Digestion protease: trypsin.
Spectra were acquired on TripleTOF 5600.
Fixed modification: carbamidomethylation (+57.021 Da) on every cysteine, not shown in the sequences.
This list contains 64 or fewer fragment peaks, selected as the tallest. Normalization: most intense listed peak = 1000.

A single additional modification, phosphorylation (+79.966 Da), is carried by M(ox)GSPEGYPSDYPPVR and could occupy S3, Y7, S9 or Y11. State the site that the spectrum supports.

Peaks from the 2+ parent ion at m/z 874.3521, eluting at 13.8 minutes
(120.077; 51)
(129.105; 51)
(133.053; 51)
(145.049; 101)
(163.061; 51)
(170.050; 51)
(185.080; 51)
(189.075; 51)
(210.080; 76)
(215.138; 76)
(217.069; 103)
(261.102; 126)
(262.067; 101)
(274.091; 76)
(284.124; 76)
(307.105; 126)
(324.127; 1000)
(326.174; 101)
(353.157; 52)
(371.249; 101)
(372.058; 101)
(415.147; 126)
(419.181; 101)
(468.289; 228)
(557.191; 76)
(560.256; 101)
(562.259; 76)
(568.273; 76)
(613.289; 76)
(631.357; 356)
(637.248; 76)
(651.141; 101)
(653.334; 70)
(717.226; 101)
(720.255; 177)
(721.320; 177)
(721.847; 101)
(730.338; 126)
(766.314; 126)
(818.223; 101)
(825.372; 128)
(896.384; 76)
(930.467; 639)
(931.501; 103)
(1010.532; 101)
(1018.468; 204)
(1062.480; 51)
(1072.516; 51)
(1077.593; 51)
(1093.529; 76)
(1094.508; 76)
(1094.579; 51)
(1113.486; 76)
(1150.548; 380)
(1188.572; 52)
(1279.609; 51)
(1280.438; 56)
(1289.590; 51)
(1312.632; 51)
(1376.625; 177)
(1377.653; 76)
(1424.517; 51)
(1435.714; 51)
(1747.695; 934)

The site is S3, and the peptide is written M(ox)GS(ph)PEGYPSDYPPVR. Ion evidence (b3 at 372.058, y10 at 1150.548 and y12 at 1376.625) fits S3, not Y7. Judged by y8 at 930.467, y10 at 1150.548 and y12 at 1376.625, the fit is to S3 and not to S9. The ions y5 at 631.357, y8 at 930.467 and y10 at 1150.548 fit S3 and not Y11.

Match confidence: confident, 99%
Ions assigned: 274.091 (b3-H3PO4), 284.124 (int PEG), 372.058 (b3), 468.289 (y4), 631.357 (y5), 720.255 (b7-H3PO4), 825.372 (parent-H3PO4++), 930.467 (y8), 1093.529 (y9), 1150.548 (y10), 1279.609 (y11), 1280.438 (b11), 1376.625 (y12), 1747.695 (parent)